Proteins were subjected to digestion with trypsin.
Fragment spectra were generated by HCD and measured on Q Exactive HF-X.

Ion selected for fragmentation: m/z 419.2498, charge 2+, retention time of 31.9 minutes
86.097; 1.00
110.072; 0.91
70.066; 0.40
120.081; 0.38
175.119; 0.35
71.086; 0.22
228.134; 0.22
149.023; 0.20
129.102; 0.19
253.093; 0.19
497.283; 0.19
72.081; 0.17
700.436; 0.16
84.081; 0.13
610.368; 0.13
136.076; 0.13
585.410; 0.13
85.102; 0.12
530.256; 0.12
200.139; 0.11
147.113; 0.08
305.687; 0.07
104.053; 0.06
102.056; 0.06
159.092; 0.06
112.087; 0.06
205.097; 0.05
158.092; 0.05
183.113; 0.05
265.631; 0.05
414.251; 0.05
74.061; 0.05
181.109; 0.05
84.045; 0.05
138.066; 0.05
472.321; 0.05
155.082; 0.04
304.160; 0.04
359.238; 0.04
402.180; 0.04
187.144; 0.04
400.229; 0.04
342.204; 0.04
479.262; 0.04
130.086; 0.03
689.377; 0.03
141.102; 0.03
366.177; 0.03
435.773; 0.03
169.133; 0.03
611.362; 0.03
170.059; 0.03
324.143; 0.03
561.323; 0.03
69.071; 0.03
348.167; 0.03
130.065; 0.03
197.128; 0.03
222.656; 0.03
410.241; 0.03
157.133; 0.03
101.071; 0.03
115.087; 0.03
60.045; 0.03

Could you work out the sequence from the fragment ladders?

A neutral mass of 836.485 Da follows from the precursor at m/z 419.2498 with charge 2+.

Reading the y ions from the C-terminus, with water plus a proton (19.018) as the start:
y1 175.119: +156.101 = R
y3 359.238: +184.119 = maybe A + L/I; order not shown
y4 472.321: +113.083 = L/I
y5 585.410: +113.089 = L/I
y6 700.436: +115.026 = D
Last y ion to MH+: 137.06 = H

Start at 1.007 (a proton) and follow the b series from the N-terminus:
b2 253.093: +252.086 = maybe D + H; order not shown
b3 366.177: +113.084 = L/I
b4 479.262: +113.085 = L/I
Gap between the last b ion and the whole peptide (MH+, less water): 340.22 = an open gap

That gives HDLL[184.119 Da]R; these steps do not settle the rest. Read L as L or I.

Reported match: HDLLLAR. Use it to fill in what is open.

184.119: LA, 184.121 by calculation
Calculated mass 836.487 Da; observed 836.485 Da.

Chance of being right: 99%
What each peak is:
86.10 → imm(L/I)
110.07 → imm(H)
175.12 → y(1)
253.09 → b(2)
700.44 → y(6)
585.41 → y(5)
112.09 → imm(R-NH3)
158.09 → y(1)-NH3
472.32 → y(4)
359.24 → y(3)
342.20 → y(6)-NH3(2+)
479.26 → b(4)
366.18 → b(3)
348.17 → b(3)-H2O
410.24 → p-H2O(2+)